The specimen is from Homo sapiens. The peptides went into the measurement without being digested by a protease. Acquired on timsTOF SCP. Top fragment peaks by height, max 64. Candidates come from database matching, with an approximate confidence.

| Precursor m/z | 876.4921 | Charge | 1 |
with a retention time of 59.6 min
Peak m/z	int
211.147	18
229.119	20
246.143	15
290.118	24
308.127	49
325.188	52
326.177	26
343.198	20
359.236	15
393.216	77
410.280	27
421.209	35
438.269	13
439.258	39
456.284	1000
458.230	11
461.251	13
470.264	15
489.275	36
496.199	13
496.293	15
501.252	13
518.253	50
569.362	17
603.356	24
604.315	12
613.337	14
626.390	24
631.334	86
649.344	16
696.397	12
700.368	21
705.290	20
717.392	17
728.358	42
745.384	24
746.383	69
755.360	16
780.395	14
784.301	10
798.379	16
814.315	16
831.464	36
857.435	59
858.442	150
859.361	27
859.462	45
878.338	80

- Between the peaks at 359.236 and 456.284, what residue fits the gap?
  Gap of 97.048 observed, consistent with residue mass 97.053 for proline (P).

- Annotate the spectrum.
  int. IP at 211.15, y2 at 246.14, b3 at 308.13, int. PLN at 325.19, y3 at 359.24, a4 at 393.22, b4 at 421.21, y4-H2O at 438.27, y4-NH3 at 439.26, y4 at 456.28, b5 at 518.25, y5 at 569.36, a6 at 603.36, b6-H2O at 613.34, y6 at 626.39, b6 at 631.33, y7-NH3 at 696.40, a7 at 717.39, b7-NH3 at 728.36, b7 at 745.38, p-H2O at 858.44, p-NH3 at 859.46

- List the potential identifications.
  YSGIPLNL
Confidence in the match: very strong

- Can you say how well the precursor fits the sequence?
  We calculate m/z 876.4825, so the error is +10.9 ppm.

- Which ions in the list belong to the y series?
  y2, y3, y4, y5 and y6.

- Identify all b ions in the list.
  b3, b4, b5, b6 and b7.